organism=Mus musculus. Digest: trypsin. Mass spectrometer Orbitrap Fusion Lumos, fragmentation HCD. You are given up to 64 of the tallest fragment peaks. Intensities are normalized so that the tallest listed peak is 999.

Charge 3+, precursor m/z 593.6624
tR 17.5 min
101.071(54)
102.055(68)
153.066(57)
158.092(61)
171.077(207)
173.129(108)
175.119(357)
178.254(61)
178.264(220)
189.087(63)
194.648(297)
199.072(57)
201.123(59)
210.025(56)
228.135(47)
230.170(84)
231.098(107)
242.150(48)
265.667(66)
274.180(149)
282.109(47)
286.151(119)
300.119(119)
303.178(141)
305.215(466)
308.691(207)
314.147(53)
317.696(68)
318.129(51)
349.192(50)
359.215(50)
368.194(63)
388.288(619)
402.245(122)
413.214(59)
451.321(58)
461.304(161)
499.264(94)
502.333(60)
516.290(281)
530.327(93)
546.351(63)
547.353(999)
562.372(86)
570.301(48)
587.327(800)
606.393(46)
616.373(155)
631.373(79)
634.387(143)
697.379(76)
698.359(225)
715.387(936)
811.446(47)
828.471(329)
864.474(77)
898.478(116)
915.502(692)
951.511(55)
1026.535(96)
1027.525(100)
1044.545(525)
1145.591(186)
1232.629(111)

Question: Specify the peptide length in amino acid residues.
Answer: Residue count: 13.

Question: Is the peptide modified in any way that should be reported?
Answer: Yes, list a TMTpro tag on K2.

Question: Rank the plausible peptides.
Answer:
* NK(+304.21)STESLQANVQR	99%

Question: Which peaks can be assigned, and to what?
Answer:
175.119: y1
303.178: y2
402.245: y3
516.290: y4
587.327: y5
715.387: y6
828.471: y7
915.502: y8
1044.545: y9
1145.591: y10
1232.629: y11
547.353: b2
274.180: b2++
634.387: b3
317.696: b3++
864.474: b5
951.511: b6
158.092: y1-NH3
286.151: y2-NH3
499.264: y4-NH3
570.301: y5-NH3
698.359: y6-NH3
811.446: y7-NH3
898.478: y8-NH3
1026.535: y9-H2O
1027.525: y9-NH3
530.327: b2-NH3
265.667: b2-NH3++
616.373: b3-H2O
308.691: b3-H2O++
359.215: b4-H2O++
606.393: a3
171.077: int. ST-H2O
173.129: int. SL-CO
189.087: int. ST
201.123: int. SL
228.135: int. VQ
231.098: int. TE
242.150: int. LQ
300.119: int. STE-H2O
314.147: int. QAN
318.129: int. STE
413.214: int. QANV
101.071: Imm-Q
102.055: Imm-E
305.215: whole tag